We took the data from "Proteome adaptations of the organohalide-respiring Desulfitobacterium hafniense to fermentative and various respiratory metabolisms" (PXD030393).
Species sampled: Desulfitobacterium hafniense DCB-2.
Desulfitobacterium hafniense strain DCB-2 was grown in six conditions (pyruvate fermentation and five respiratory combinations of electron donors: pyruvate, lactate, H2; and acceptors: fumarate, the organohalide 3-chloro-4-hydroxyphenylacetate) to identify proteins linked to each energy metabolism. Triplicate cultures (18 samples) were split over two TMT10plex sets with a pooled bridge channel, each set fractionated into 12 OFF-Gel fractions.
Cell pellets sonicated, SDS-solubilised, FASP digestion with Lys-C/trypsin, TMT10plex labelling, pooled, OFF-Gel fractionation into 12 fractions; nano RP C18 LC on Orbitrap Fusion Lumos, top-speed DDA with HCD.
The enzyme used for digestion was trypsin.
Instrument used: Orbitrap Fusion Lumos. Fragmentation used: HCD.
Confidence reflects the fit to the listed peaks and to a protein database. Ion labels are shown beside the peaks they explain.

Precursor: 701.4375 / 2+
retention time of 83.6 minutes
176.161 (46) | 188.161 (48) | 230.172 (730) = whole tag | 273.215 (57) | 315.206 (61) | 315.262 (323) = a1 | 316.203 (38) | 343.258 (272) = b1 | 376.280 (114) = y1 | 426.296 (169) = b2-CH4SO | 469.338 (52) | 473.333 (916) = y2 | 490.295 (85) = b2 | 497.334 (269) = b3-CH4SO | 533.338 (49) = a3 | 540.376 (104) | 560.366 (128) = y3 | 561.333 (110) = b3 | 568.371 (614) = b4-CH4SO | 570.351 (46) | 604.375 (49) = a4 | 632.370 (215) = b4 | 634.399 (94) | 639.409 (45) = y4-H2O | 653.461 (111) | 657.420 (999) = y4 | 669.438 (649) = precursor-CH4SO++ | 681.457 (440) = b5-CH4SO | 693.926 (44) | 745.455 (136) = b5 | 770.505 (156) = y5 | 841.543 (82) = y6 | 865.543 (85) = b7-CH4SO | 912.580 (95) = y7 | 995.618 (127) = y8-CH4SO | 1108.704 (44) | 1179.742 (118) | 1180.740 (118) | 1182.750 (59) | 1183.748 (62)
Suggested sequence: [TMT6plex]-LM[Oxidation]AALPSPK[TMT6plex]
Est. probability: 99%
Elemental formula: C58[13C]8H114N12[15N]2O16S
Calculated mass: 1400.8467 Da
Precursor mass error: +9.8 ppm
Matched intensity: 86%
Species: Desulfitobacterium hafniense
Residues whose order the peaks leave open: none